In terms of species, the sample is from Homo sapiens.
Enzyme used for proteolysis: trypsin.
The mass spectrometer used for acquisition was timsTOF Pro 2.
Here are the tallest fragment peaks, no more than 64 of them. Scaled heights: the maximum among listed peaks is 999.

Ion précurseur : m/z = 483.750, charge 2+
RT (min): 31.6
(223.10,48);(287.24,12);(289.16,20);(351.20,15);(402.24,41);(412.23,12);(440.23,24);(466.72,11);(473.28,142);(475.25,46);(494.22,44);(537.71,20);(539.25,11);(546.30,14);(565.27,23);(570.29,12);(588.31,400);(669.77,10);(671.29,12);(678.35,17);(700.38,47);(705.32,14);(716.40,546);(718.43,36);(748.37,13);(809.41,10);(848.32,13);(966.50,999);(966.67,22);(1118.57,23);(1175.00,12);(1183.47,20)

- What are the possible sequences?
  SYKDAINR - 99%

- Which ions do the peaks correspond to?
  a2	223.10
y2	289.16
y3	402.24
y4	473.28
b4	494.22
b5	565.27
y5	588.31
b6	678.35
y6	716.40
prec	966.50

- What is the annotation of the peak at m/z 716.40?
  The peak at m/z 716.40 is assigned to y6, which represents the last 6 residues (KDAINR), charge 1+.

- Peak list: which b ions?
  b4, b5 and b6.

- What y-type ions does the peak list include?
  y2, y3, y4, y5 and y6.

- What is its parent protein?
  Desmoplakin (DSP, P15924), residues 2784 to 2791.